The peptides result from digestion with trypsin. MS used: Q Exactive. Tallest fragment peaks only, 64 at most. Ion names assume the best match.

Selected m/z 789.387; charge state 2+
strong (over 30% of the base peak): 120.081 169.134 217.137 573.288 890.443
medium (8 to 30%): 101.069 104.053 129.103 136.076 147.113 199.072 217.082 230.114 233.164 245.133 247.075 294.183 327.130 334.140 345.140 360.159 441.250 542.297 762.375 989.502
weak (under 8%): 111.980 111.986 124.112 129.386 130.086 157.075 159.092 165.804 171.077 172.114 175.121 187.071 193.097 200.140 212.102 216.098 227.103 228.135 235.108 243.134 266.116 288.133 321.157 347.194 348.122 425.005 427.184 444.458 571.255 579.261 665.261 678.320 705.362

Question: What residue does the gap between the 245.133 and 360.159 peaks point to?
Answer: It works out to 115.026, which fits aspartate (D) (residue mass 115.027).

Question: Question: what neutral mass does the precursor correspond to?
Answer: The value is 1576.759 Da, the product of (m/z − 1.00728) and 2.

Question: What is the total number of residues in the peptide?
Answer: 14 amino acid residues.

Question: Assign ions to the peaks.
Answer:
101.069 immonium Q
104.053 immonium M
120.081 immonium F
129.103 y1-18
130.086 y1-17
136.076 immonium Y
147.113 y1
199.072 int. DT-18
200.140 int. QV-28
212.102 int. TQ-18
217.082 int. DT
217.137 a2
228.135 int. QV
230.114 int. TQ
245.133 b2
247.075 int. MD
294.183 y2
327.130 int. DTQ-18
345.140 int. DTQ
348.122 int. MDT
360.159 b3
441.250 y3
542.297 y4
571.255 b5-18
705.362 y5
762.375 y6
890.443 y8
989.502 y9

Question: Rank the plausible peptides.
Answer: IMDTQVGAGYTFFK
Probability: 0.99
Competing matches: none close

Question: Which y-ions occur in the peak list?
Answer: y1, y2, y3, y4, y5, y6, y8 and y9.

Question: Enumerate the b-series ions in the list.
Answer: b2 and b3.

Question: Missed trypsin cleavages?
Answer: No.